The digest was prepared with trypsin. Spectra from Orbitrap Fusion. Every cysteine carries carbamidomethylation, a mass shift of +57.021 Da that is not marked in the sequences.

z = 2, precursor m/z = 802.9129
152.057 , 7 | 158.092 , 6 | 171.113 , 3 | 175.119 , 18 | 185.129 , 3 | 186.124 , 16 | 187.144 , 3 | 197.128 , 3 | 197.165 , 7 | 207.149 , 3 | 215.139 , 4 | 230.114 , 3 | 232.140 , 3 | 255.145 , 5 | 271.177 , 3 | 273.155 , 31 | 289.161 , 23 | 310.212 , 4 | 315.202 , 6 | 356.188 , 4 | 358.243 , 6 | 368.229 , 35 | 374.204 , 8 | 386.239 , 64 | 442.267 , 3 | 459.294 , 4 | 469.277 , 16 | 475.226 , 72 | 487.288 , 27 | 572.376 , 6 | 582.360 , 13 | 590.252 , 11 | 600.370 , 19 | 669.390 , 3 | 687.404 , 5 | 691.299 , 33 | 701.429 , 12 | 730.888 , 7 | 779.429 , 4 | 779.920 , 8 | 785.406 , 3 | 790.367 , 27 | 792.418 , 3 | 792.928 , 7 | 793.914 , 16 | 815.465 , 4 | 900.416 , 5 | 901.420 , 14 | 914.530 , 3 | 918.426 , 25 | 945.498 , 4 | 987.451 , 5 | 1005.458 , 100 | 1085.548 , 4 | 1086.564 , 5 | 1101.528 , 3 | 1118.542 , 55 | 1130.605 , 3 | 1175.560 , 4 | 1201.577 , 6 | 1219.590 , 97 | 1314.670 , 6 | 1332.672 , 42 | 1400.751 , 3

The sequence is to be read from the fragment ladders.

Precursor at m/z 802.9129 and 2+, hence neutral mass 1603.811 Da.

y ladder as read from the C-terminus, with water plus a proton (19.018) as the base:
y1 175.119: +156.101 = R
y2 232.140: +57.021 = G
y3 289.161: +57.021 = G
y? 475.226: +186.065 = a gap, perhaps W, or A + D, or E + G
y? 590.252: +115.026 = D
y? 691.299: +101.047 = T
y? 790.367: +99.068 = V
y? 918.426: +128.059 = Q
y? 1005.458: +87.032 = S
y? 1118.542: +113.084 = L/I
y? 1219.590: +101.048 = T
y? 1332.672: +113.082 = L/I
Subtracting the last y ion from MH+: 272.15 = an open gap

b ions read from the N-terminal end; the starting point is a proton (1.007):
b? 273.155: +272.148 = an open gap
b? 386.239: +113.084 = L/I
b? 487.288: +101.049 = T
b? 600.370: +113.082 = L/I
b? 687.404: +87.034 = S
b? 815.465: +128.061 = Q
b? 914.530: +99.065 = V
b? 1130.605: +216.075 = a gap, perhaps D + T, or E + S

Reading, N- to C-terminus: [272.148 Da]LTLSQVTD[186.065 Da]GGR (unresolved stretches are given as masses). L is written for L/I.

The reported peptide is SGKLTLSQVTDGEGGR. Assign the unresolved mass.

- SGK: calculated 272.148, observed 272.148
- GE: calculated 186.064, observed 186.065
Total: 1603.817 Da calculated, 1603.811 Da from the precursor.

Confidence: very high
Fragment ions: 175.119 is y1 +R | 232.140 is y2 +G | 289.161 is y3 +G | 475.226 is y5 +GE | 590.252 is y6 +D | 691.299 is y7 +T | 790.367 is y8 +V | 918.426 is y9 +Q | 1005.458 is y10 +S | 1118.542 is y11 +L | 1219.590 is y12 +T | 1332.672 is y13 +L | 730.888 is y14 2+ +K | 273.155 is b3 +SGK | 386.239 is b4 +L | 487.288 is b5 +T | 600.370 is b6 +L | 687.404 is b7 +S | 815.465 is b8 +Q | 914.530 is b9 +V | 1130.605 is b11 +TD | 158.092 is y1-NH3 | 900.416 is y9-H2O | 987.451 is y10-H2O | 1201.577 is y12-H2O | 1314.670 is y13-H2O | 255.145 is b3-H2O | 368.229 is b4-H2O | 469.277 is b5-H2O | 582.360 is b6-H2O | 669.390 is b7-H2O | 358.243 is a4 | 459.294 is a5 | 572.376 is a6 | 793.914 is precursor-H2O 2+ | 186.124 is int(GK) | 187.144 is int(LT-CO) | 197.128 is int(LT-H2O) | 215.139 is int(LT)